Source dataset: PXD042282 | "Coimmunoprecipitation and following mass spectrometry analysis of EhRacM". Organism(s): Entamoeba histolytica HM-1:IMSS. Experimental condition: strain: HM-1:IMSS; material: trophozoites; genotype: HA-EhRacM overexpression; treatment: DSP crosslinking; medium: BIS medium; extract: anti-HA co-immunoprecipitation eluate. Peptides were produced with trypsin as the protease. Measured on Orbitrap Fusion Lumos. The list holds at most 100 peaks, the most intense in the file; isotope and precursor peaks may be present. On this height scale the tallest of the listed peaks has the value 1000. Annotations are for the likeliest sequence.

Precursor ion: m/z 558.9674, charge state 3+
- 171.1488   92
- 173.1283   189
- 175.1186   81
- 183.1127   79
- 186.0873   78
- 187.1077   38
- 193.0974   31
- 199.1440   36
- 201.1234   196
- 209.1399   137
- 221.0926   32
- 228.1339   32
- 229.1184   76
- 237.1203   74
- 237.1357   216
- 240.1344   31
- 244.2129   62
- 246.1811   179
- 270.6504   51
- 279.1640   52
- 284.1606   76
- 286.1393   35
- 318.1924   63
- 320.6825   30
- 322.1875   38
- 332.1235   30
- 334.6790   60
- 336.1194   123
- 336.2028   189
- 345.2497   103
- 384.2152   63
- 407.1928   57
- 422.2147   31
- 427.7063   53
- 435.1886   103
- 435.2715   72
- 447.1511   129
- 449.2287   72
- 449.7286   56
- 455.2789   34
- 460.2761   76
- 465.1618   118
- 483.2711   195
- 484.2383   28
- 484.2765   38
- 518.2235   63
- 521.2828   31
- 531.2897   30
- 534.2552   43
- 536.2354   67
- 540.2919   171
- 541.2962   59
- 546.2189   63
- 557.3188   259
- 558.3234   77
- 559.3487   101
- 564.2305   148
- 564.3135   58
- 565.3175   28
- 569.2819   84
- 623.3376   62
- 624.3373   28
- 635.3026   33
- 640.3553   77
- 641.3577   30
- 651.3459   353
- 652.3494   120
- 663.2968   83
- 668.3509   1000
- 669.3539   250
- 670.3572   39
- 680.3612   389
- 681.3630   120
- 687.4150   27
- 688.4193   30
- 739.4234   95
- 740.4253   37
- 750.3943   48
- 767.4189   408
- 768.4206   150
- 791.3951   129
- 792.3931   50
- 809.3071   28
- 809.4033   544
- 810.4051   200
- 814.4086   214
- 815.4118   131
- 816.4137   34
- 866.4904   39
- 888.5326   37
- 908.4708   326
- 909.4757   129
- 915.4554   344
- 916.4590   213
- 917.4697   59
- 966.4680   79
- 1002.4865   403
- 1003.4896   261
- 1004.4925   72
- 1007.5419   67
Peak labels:
171.1488 → internal-VV-CO
173.1283 → y3^2+
186.0873 → internal-GQ
193.0974 → internal-GY-CO
199.1440 → internal-VV
201.1234 → internal-VE-CO
209.1399 → a2
221.0926 → internal-GY
228.1339 → internal-QV
229.1184 → internal-VE
237.1357 → b2
246.1811 → y2
270.6504 → b5^2+
286.1393 → internal-VEG
318.1924 → b3-H2O
334.6790 → b6^2+
336.1194 → internal-GYD
336.2028 → b3
345.2497 → y3
384.2152 → b7^2+
435.1886 → internal-GYDV
455.2789 → a4
460.2761 → y4
465.1618 → internal-EGYD
483.2711 → b4
484.2765 → b4 iso1
540.2919 → b5
541.2962 → b5 iso1
623.3376 → y5
624.3373 → y5 iso1
640.3553 → a6
641.3577 → a6 iso1
668.3509 → b6
669.3539 → b6 iso1
670.3572 → b6 iso2
680.3612 → y6
681.3630 → y6 iso1
739.4234 → a7
740.4253 → a7 iso1
750.3943 → b7-NH3
767.4189 → b7
768.4206 → b7 iso1
791.3951 → y7-H2O
792.3931 → y7-H2O iso1
809.4033 → y7
810.4051 → y7 iso1
866.4904 → b8
908.4708 → y8
909.4757 → y8 iso1
1007.5419 → y9
Assignment: HVVFGQVVEGYDVVK
Estimated probability: 99%
Formula: C78H119N19O22; Precursor error: +1.6 ppm; Share of listed intensity explained: 60%; Bond coverage: 12 of 14; Protein match: Peptidyl-prolyl cis-trans isomerase (EHI_125840, A0A8U0WPD6); Protein positions: 128-142; Organism: Entamoeba histolytica; Residues the ladder does not order: H1-V2, V14-K15